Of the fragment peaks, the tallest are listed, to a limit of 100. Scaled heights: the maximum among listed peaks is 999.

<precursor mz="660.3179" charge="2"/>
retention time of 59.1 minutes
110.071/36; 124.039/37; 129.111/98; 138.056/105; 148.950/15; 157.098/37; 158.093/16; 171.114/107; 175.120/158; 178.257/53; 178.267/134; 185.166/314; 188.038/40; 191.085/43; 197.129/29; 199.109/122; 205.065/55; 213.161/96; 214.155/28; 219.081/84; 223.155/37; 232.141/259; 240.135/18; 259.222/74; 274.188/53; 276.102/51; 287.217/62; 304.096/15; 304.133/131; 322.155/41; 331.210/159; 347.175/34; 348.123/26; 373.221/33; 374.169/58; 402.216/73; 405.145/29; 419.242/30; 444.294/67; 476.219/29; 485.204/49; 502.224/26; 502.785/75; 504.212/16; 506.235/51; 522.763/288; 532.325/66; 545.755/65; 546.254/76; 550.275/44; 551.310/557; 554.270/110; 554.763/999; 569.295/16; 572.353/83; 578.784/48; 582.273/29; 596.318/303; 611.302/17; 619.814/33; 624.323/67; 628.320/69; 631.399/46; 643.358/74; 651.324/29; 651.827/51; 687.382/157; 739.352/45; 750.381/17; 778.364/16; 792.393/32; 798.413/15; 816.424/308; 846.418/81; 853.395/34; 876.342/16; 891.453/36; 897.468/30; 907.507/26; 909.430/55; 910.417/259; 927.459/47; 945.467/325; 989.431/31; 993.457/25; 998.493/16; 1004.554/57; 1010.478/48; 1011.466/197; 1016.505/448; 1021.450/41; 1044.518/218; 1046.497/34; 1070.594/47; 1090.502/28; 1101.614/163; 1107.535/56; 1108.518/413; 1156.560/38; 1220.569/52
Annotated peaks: 175.120 y1 +R, 232.141 y2 +G, 331.210 y3 +V, 444.294 y4 +I, 572.353 y5 +Q, 687.382 y6 +D, 816.424 y7 +E, 945.467 y8 +E, 1016.505 y9 +A, 582.273 y10++ +M(ox), 1220.569 y11 +G, 157.098 b2 +VG, 304.133 b3 +M(ox), 504.212 b5 +AE, 876.342 b8 +EDQ, 989.431 b9 +I, 158.093 y1-NH3, 798.413 y7-H2O, 927.459 y8-H2O, 998.493 y9-H2O, 550.275 y10-CH4SO++, 1156.560 y11-CH4SO, 240.135 b3-CH4SO, 476.219 a5, 628.320 precursor-CH4SO++, 276.102 internal GM(ox)A, 348.123 internal M(ox)AE, 405.145 internal GM(ox)AE
Putative peptide: VGM(ox)AEEDQIVGR - confident
Chemical formula: C53H90N16O21S; Theoretical neutral mass: 1318.6187 Da; Matched intensity: 28%; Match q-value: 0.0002; Protein match: Probable transcriptional regulator protein, MerR family (RHE_CH01534, Q2K9Z9); Species: Rhizobium etli; Order taken from the database: none

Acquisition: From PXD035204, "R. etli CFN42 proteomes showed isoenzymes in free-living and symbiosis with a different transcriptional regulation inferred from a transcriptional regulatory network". The sample is from Rhizobium etli CFN 42. Peptides were generated by digestion with trypsin. Instrument: LTQ (fragmentation by HCD).